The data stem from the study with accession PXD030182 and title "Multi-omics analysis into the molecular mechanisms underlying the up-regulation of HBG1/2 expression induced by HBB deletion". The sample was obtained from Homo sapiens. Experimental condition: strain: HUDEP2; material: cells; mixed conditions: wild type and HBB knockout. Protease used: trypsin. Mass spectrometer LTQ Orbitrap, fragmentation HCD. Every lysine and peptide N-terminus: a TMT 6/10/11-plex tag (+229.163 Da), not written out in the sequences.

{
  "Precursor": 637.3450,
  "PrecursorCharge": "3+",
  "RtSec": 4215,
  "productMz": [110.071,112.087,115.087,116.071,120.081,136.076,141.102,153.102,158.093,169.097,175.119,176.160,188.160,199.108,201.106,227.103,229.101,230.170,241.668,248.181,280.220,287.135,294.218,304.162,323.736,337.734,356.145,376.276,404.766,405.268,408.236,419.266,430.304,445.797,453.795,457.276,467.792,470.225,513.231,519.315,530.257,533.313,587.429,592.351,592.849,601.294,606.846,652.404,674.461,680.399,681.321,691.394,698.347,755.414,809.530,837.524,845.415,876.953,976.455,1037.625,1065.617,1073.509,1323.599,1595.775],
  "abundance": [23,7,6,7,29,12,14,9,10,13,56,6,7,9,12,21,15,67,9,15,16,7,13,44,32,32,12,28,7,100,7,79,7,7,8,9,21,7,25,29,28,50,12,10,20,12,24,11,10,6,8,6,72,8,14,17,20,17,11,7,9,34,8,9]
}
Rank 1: KSYPMFPAPEER, secure, 99%
Mods: only the fixed ones | Elemental formula: C82[13C]8H138N18[15N]2O23S | Matched intensity: 66% | Residues whose order the peaks leave open: P9-E10
Peaks accounted for:
419.266 → b3++
698.347 → y6
230.170 → cleaved tag
175.119 → y1
533.313 → b5++
304.162 → y2
1073.509 → y9
337.734 → b2++
120.081 → F immonium
530.257 → y4
513.231 → y4-NH3
606.846 → b6++
227.103 → int(PE)
467.792 → b4++
845.415 → y7
837.524 → b3
229.101 → int(PM)
141.102 → int(PA-CO)
809.530 → a3
169.097 → int(PA)
294.218 → b1++
201.106 → int(PM-CO)
136.076 → Y immonium
356.145 → int(PEE)
587.429 → b1
601.294 → y5
976.455 → y8
674.461 → b2
158.093 → y1-NH3
1065.617 → b5
199.108 → int(PE-CO)
1323.599 → y11
681.321 → y6-NH3
287.135 → y2-NH3
112.087 → R-NH3 immonium
1037.625 → a5